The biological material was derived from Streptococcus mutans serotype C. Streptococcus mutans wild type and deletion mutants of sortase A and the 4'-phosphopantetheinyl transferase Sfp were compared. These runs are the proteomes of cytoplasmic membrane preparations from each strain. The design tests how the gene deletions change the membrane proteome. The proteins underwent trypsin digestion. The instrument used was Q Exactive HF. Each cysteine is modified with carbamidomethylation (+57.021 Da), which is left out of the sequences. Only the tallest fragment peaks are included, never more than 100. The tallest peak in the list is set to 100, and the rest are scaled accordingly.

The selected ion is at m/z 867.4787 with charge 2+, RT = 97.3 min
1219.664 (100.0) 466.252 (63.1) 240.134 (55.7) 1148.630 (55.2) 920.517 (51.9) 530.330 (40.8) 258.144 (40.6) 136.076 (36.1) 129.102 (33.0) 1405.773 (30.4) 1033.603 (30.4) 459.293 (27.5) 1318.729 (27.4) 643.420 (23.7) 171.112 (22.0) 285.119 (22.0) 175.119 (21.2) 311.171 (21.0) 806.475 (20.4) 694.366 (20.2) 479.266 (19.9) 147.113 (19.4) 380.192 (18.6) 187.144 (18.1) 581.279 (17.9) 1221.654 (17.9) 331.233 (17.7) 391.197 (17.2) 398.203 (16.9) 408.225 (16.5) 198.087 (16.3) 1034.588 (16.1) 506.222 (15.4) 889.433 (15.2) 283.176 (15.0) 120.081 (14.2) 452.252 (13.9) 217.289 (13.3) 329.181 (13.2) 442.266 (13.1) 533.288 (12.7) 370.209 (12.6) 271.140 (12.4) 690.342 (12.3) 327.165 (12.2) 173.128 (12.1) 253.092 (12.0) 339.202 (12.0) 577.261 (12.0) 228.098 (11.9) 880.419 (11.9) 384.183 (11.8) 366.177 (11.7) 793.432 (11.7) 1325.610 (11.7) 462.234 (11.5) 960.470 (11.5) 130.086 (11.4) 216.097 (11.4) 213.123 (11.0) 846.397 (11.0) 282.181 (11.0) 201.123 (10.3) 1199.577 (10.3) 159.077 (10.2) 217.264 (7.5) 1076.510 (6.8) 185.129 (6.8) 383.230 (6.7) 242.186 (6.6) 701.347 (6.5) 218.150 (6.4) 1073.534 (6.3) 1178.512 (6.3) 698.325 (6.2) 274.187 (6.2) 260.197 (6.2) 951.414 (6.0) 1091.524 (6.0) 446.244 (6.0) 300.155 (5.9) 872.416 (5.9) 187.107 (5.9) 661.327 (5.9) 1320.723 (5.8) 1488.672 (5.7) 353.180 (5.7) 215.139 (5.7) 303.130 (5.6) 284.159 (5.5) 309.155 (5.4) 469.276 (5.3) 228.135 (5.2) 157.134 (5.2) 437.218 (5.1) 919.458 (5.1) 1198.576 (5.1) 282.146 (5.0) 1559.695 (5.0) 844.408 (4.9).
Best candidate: LGSASVADINYLAQAIK
Probability correct: 99%
PTMs: none; Monoisotopic mass: 1732.9359 Da; Precursor mass error: +4.0 ppm; Cleavages seen: 15 of 16; Source protein: Acetolactate synthase AlsS (alsS, A0AAX1K318); Position in protein: 186-202; Protein's organism: Streptococcus mutans; Precursor neutral mass: 1732.943 Da
Fragment annotation: 129.10: y1-H2O | 130.09: y1-NH3 | 136.08: immonium Y | 147.11: y1 | 157.13: internal LA-CO | 159.08: internal SA | 171.11: b2 | 185.13: internal LA | 187.11: internal SV | 198.09: internal GSA-H2O | 216.10: internal GSA | 228.14: internal IN | 240.13: b3-H2O | 242.19: y2-H2O | 258.14: b3 | 260.20: y2 | 271.14: internal AQA | 300.16: internal ADI | 303.13: internal GSAS | 311.17: b4-H2O | 329.18: b4 | 331.23: y3 | 391.20: internal INY | 398.20: b5-H2O | 442.27: y4-NH3 | 452.25: y8-NH3²⁺ | 459.29: y4 | 462.23: internal NYLA | 506.22: internal DINY | 530.33: y5 | 643.42: y6 | 701.35: b8 | 806.48: y7 | 920.52: y8 | 1033.60: y9 | 1073.53: b11-H2O | 1091.52: b11 | 1148.63: y10 | 1219.66: y11 | 1318.73: y12 | 1405.77: y13